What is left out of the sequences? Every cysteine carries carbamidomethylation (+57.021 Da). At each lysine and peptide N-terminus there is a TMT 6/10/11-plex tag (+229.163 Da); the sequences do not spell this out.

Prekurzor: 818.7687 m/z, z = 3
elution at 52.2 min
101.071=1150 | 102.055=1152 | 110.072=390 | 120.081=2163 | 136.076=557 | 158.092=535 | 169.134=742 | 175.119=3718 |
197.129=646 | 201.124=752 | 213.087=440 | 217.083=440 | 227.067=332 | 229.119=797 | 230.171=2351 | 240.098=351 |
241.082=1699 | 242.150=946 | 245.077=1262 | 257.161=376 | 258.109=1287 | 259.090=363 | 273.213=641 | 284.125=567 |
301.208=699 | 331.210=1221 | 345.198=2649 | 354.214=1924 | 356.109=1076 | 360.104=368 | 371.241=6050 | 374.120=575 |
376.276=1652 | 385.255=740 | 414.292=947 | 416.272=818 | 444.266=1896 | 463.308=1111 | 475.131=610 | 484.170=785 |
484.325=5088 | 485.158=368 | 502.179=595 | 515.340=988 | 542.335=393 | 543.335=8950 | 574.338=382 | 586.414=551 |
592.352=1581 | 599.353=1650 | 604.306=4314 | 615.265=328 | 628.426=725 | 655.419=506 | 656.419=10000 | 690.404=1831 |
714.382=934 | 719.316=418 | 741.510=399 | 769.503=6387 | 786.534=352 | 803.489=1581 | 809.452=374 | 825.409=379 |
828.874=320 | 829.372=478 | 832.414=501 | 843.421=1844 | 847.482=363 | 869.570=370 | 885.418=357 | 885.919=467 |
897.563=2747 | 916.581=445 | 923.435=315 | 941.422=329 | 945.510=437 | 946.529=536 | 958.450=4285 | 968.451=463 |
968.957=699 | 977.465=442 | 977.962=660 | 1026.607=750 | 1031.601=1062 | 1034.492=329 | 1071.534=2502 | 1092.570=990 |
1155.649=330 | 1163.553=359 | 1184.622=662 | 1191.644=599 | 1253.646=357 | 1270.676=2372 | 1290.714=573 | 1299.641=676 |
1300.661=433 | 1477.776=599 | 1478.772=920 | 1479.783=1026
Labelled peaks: 175.119 (y1 +R), 371.241 (y3 +PV), 484.325 (y4 +I), 599.353 (y5 +D), 714.382 (y6 +D), 843.421 (y7 +E), 958.450 (y8 +D), 1071.534 (y9 +I), 1184.622 (y10 +L), 1299.641 (y11 +D), 301.208 (b1 +A), 414.292 (b2 +L), 543.335 (b3 +E), 656.419 (b4 +I), 769.503 (b5 +L), 897.563 (b6 +Q), 1026.607 (b7 +E), 1155.649 (b8 +E), 1270.676 (b9 +D), 158.092 (y1-NH3), 257.161 (y2-NH3), 354.214 (y3-NH3), 825.409 (y7-H2O), 941.422 (y8-NH3), 1253.646 (b9-NH3), 273.213 (a1), 515.340 (a3), 628.426 (a4), 741.510 (a5), 869.570 (a6), 169.134 (int. PV-CO), 197.129 (int. PV), 201.124 (int. DL-CO), 217.083 (int. ED-CO), 227.067 (int. ED-H2O), 229.119 (int. DL), 240.098 (int. QE-H2O), 242.150 (int. LQ), 245.077 (int. ED), 258.109 (int. QE), 356.109 (int. EED-H2O), 360.104 (int. DED), 374.120 (int. EED), 475.131 (int. DEDD), 502.179 (int. QEED), 101.071 (Imm-Q), 102.055 (Imm-E), 230.171 (tag ion)
First choice: ALEILQEEDLIDEDDIPVR (confidence 0.99)
Modifications: only the fixed ones; Formula: C104[13C]4H177N24[15N]O39; Mass error: +4.2 ppm; Explained intensity: 66%; Cleavages seen: 17 of 18; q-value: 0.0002; Order not fixed by the main ion series: P17-V18
Likely also present: DVVFLLDGSEGVR, 2+, precursor 817.95. Ions: 331.210 (y3), 444.266 (b2), 604.306 (y6), 690.404 (b4), 803.489 (b5), 832.414 (y8), 1031.601 (b7), 1092.570 (y10), 1191.644 (y11), 1290.714 (y12)

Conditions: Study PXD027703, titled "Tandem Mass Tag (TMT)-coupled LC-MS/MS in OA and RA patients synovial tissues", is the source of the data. Source species: Homo sapiens. Experimental condition: run type: fraction series; material: synovial tissue; mixed groups: rheumatoid arthritis pools and osteoarthritis pools; extract: high pH reversed-phase peptide fraction. Proteins were proteolysed with trypsin. The mass spectrometer used was Q Exactive, with HCD as the fragmentation method.